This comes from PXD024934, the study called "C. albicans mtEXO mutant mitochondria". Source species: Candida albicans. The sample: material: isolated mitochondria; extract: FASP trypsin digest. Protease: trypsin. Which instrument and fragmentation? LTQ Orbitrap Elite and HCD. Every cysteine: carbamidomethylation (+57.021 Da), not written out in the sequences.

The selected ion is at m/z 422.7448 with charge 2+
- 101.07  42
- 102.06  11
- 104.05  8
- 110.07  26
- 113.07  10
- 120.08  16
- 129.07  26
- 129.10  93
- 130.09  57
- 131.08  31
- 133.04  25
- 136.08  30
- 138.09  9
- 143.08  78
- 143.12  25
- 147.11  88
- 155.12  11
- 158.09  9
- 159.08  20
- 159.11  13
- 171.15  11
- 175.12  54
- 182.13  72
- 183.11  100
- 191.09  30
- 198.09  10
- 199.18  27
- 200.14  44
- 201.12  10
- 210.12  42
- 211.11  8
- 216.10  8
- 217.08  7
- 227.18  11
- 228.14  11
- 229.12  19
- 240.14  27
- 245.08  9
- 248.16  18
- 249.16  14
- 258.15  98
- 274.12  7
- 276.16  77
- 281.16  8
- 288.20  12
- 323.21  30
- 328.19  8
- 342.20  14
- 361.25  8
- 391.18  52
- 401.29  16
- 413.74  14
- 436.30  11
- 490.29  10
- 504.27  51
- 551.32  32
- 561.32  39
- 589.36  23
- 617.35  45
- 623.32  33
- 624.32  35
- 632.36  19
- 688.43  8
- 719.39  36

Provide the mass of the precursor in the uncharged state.
M = (m/z − 1.00728) × 2 = 843.475 Da.

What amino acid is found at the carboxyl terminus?
Lysine, written K.

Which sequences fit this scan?
QVLLDEK
Confidence in the match: very high

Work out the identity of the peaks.
147.11	y1
276.16	y2
391.18	y3
504.27	y4
617.35	y5
228.14	b2
129.10	y1-H2O
130.09	y1-NH3
258.15	y2-H2O
210.12	b2-H2O
211.11	b2-NH3
323.21	b3-H2O
436.30	b4-H2O
551.32	b5-H2O
101.07	a1
200.14	a2
413.74	prec-H2O(2+)
342.20	internal-LLD
102.06	imm. E

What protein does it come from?
Eisosome protein 1 (EIS1, A0A1D8PJ10), residues 424 to 430.

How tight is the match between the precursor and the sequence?
Using the theoretical m/z of 422.7424, one obtains an error of +5.8 ppm.

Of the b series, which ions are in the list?
b2.